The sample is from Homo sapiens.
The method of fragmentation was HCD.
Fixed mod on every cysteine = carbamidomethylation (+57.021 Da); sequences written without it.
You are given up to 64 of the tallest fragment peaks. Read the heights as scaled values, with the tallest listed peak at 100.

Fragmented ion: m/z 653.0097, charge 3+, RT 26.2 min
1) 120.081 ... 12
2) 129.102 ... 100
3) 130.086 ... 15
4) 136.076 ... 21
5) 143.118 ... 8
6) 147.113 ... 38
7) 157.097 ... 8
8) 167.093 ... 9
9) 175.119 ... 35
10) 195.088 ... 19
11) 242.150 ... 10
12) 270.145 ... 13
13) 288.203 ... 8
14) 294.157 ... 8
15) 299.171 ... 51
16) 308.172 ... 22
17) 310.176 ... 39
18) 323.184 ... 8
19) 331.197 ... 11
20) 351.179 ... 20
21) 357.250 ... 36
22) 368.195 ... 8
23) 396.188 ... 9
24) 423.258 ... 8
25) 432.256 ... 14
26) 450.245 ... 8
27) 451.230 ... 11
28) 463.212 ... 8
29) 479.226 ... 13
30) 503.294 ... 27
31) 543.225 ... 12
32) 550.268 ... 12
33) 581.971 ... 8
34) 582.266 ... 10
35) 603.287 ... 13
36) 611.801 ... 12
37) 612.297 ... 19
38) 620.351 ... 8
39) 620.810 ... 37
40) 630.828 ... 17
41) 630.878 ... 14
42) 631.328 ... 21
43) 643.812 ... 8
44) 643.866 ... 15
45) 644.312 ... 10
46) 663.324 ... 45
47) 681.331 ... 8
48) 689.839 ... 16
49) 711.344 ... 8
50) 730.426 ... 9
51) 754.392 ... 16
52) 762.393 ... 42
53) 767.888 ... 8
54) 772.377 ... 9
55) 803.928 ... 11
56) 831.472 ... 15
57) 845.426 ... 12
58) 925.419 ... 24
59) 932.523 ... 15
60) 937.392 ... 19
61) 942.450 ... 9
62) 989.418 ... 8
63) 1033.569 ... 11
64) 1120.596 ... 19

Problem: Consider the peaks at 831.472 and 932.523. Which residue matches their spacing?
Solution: The interval measures 101.051 and matches threonine (T), residue mass 101.048.

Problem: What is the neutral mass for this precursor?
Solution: Computed: 1956.007 Da. Method: (m/z − 1.00728) × 3.

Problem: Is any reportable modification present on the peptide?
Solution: Modified: yes (carbamylation on the N-terminus).

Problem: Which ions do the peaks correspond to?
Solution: {"147.11": "y1", "310.18": "y2", "423.26": "y3", "730.43": "y6", "831.47": "y7", "932.52": "y8", "1033.57": "y9", "1120.60": "y10", "754.39": "y14^2+", "803.93": "y15^2+", "581.97": "y16^3+", "157.10": "b1", "351.18": "b3", "450.25": "b4", "711.34": "b14^2+", "767.89": "b15^2+", "130.09": "y1-NH3", "129.10": "a1", "323.18": "a3", "294.16": "internal GHV", "308.17": "internal GHL", "136.08": "Y immonium"}

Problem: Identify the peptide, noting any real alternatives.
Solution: (+43.01)-IGHVDSGKSTTTGHLIYK (0.99)